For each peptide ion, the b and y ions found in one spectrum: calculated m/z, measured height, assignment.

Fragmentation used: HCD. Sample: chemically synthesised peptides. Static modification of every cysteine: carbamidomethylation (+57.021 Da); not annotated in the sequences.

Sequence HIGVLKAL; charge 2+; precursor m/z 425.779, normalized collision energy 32
mz[132.1019]=380 "y1"
mz[203.1390]=380 "y2"
mz[251.1503]=1000 "b2"
mz[308.1717]=190 "b3"
mz[324.7132]=20 "b6++"
mz[331.2340]=310 "y3"
mz[360.2318]=360 "b7++"
mz[407.2401]=880 "b4"
mz[444.3181]=110 "y4"
mz[520.3242]=670 "b5"
mz[600.4079]=190 "y6"
mz[648.4191]=150 "b6"
mz[713.4920]=60 "y7"
mz[719.4563]=20 "b7"

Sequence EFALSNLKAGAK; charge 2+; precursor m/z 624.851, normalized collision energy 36
mz[147.1128]=130 "y1"
mz[218.1499]=40 "y2"
mz[275.1714]=110 "y3"
mz[277.1183]=500 "b2"
mz[346.2085]=410 "y4"
mz[348.1554]=270 "b3"
mz[351.2189]=20 "y7++"
mz[394.7349]=110 "y8++"
mz[451.2769]=120 "y9++"
mz[461.2395]=10 "b4"
mz[474.3035]=330 "y5"
mz[486.7955]=80 "y10++"
mz[560.3297]=40 "y11++"
mz[587.3875]=180 "y6"
mz[701.4304]=260 "y7"
mz[788.4625]=1000 "y8"
mz[901.5466]=410 "y9"
mz[972.5837]=410 "y10"

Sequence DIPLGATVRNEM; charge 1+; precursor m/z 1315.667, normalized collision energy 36
mz[229.1183]=20 "b2"
mz[326.1711]=40 "b3"
mz[393.1439]=10 "y3"
mz[496.2766]=30 "b5"
mz[549.2449]=50 "y4"
mz[567.3137]=30 "b6"
mz[648.3134]=60 "y5"
mz[668.3614]=30 "b7"
mz[767.4298]=10 "b8"
mz[820.3982]=30 "y7"
mz[877.4196]=40 "y8"
mz[923.5309]=100 "b9"
mz[990.5037]=10 "y9"
mz[1037.5739]=30 "b10"
mz[1087.5564]=150 "y10"
mz[1166.6165]=110 "b11"
mz[1200.6405]=1000 "y11"

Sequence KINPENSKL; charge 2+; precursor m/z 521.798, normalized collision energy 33
mz[132.1019]=94 "y1"
mz[242.1863]=187 "b2"
mz[260.1969]=281 "y2"
mz[344.1872]=62 "y6++"
mz[347.2289]=94 "y3"
mz[356.2292]=531 "b3"
mz[456.2509]=31 "b8++"
mz[461.2718]=250 "y4"
mz[582.3246]=156 "b5"
mz[590.3144]=62 "y5"
mz[687.3672]=1000 "y6"
mz[696.3675]=219 "b6"
mz[783.3995]=469 "b7"
mz[801.4101]=875 "y7"
mz[911.4945]=94 "b8"
mz[914.4942]=281 "y8"

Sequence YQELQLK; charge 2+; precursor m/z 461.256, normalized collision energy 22
mz[147.1128]=60 "y1"
mz[260.1969]=60 "y2"
mz[292.1292]=400 "b2"
mz[379.7240]=80 "y6++"
mz[388.2554]=50 "y3"
mz[421.1718]=70 "b3"
mz[501.3395]=150 "y4"
mz[534.2559]=20 "b4"
mz[630.3821]=1000 "y5"
mz[662.3144]=20 "b5"
mz[758.4407]=210 "y6"
mz[775.3985]=20 "b6"

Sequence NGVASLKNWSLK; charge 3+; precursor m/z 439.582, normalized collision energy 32
mz[147.1128]=520 "y1"
mz[172.0717]=210 "b2"
mz[260.1969]=170 "y2"
mz[267.1577]=20 "y4++"
mz[271.1401]=90 "b3"
mz[347.2289]=190 "y3"
mz[388.2267]=140 "y6++"
mz[444.7687]=270 "y7++"
mz[488.2847]=580 "y8++"
mz[523.8033]=1000 "y9++"
mz[533.3082]=160 "y4"
mz[573.3375]=60 "y10++"
mz[601.8482]=150 "y11++"
mz[647.3511]=420 "y5"
mz[775.4461]=320 "y6"
mz[888.5302]=110 "y7"
mz[975.5622]=100 "y8"
mz[1046.5994]=60 "y9"

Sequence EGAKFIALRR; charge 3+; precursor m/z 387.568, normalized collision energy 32
mz[175.1190]=320 "y1"
mz[187.0713]=30 "b2"
mz[258.1743]=80 "y4++"
mz[314.7163]=210 "y5++"
mz[331.2201]=20 "y2"
mz[388.2505]=1000 "y6++"
mz[444.3041]=50 "y3"
mz[452.2980]=350 "y7++"
mz[487.8165]=130 "y8++"
mz[493.7927]=30 "b9++"
mz[515.3412]=120 "y4"
mz[516.3273]=210 "y9++"
mz[775.4937]=40 "y6"

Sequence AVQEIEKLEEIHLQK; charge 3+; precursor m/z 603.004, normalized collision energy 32
mz[147.1128]=1000 "y1"
mz[171.1128]=692 "b2"
mz[263.1608]=154 "y4++"
mz[275.1714]=231 "y2"
mz[299.1714]=308 "b3"
mz[319.7029]=77 "y5++"
mz[388.2554]=461 "y3"
mz[428.2140]=154 "b4"
mz[525.3143]=461 "y4"
mz[541.2980]=461 "b5"
mz[569.3350]=308 "y9++"
mz[585.3060]=231 "b10++"
mz[633.8563]=231 "y10++"
mz[638.3984]=231 "y5"
mz[690.3983]=461 "y11++"
mz[754.9196]=539 "y12++"
mz[767.4410]=308 "y6"
mz[818.9489]=692 "y13++"
mz[896.4836]=385 "y7"
mz[1009.5677]=385 "y8"
mz[1137.6626]=154 "y9"

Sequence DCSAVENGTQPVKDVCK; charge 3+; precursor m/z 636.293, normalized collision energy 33
mz[147.1128]=140 "y1"
mz[276.0649]=530 "b2"
mz[307.1435]=450 "y2"
mz[363.0969]=170 "b3"
mz[406.2119]=250 "y3"
mz[423.2311]=110 "y7++"
mz[434.1340]=110 "b4"
mz[521.2388]=210 "y4"
mz[533.2025]=40 "b5"
mz[537.7842]=10 "y9++"
mz[566.2950]=140 "y10++"
mz[623.3165]=260 "y11++"
mz[649.3338]=230 "y5"
mz[687.8377]=490 "y12++"
mz[737.3719]=380 "y13++"
mz[748.4022]=50 "y6"
mz[772.8905]=250 "y14++"
mz[816.4065]=460 "y15++"
mz[845.4550]=1000 "y7"
mz[973.5135]=60 "y8"
mz[1074.5612]=80 "y9"
mz[1131.5826]=130 "y10"
mz[1245.6256]=100 "y11"
mz[1374.6682]=50 "y12"

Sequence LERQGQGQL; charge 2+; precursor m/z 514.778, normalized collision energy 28
mz[132.1019]=190 "y1"
mz[243.1339]=490 "b2"
mz[260.1605]=100 "y2"
mz[317.1819]=110 "y3"
mz[356.6905]=120 "b6++"
mz[385.2012]=330 "b7++"
mz[393.7145]=900 "y7++"
mz[399.2350]=230 "b3"
mz[445.2405]=30 "y4"
mz[449.2305]=550 "b8++"
mz[458.2358]=40 "y8++"
mz[502.2620]=20 "y5"
mz[527.2936]=180 "b4"
mz[584.3151]=200 "b5"
mz[630.3206]=40 "y6"
mz[712.3737]=1000 "b6"
mz[769.3951]=710 "b7"
mz[786.4217]=380 "y7"
mz[897.4537]=570 "b8"
mz[915.4643]=170 "y8"

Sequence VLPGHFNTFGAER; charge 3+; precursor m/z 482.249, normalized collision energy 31
mz[175.1190]=160 "y1"
mz[213.1598]=270 "b2"
mz[290.1479]=20 "y5++"
mz[304.1616]=40 "y2"
mz[375.1987]=50 "y3"
mz[432.2201]=530 "y4"
mz[539.7569]=610 "y9++"
mz[568.2676]=240 "y10++"
mz[579.2885]=250 "y5"
mz[616.7940]=1000 "y11++"
mz[673.3360]=40 "y12++"
mz[680.3362]=210 "y6"
mz[794.3792]=540 "y7"
mz[866.4519]=10 "b8"
mz[941.4476]=650 "y8"
mz[1078.5065]=40 "y9"
mz[1135.5280]=60 "y10"

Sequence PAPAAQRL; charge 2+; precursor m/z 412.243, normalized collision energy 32
mz[132.1019]=30 "y1"
mz[169.0972]=320 "b2"
mz[288.2030]=20 "y2"
mz[328.1979]=590 "y6++"
mz[363.7165]=20 "y7++"
mz[416.2616]=50 "y3"
mz[487.2987]=340 "y4"
mz[558.3358]=570 "y5"
mz[655.3886]=1000 "y6"
mz[726.4257]=180 "y7"

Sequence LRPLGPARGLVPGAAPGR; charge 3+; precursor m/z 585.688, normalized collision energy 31
mz[175.1190]=130 "y1"
mz[270.1924]=180 "b2"
mz[313.1745]=130 "y7++"
mz[329.1932]=50 "y3"
mz[431.2745]=60 "b8++"
mz[516.3273]=10 "b10++"
mz[528.2889]=50 "y6"
mz[537.3508]=10 "b5"
mz[565.8615]=50 "b11++"
mz[625.3416]=250 "y7"
mz[638.3677]=70 "y14++"
mz[678.4172]=50 "b14++"
mz[713.9357]=160 "b15++"
mz[724.4100]=20 "y8"
mz[743.4361]=1000 "y16++"
mz[790.9728]=70 "b17++"
mz[861.5417]=30 "b8"
mz[894.5156]=40 "y10"

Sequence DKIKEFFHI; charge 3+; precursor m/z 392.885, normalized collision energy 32
mz[132.1019]=360 "y1"
mz[243.1577]=10 "b4++"
mz[244.1292]=380 "b2"
mz[269.1608]=1000 "y2"
mz[282.1525]=60 "y4++"
mz[307.6790]=70 "b5++"
mz[357.2133]=300 "b3"
mz[381.2133]=70 "b6++"
mz[410.7213]=270 "y6++"
mz[416.2292]=410 "y3"
mz[454.7475]=10 "b7++"
mz[467.2633]=140 "y7++"
mz[485.3082]=30 "b4"
mz[523.2769]=30 "b8++"
mz[531.3107]=50 "y8++"
mz[563.2977]=230 "y4"
mz[614.3508]=20 "b5"
mz[692.3402]=250 "y5"
mz[761.4192]=30 "b6"
mz[820.4352]=160 "y6"
mz[908.4876]=40 "b7"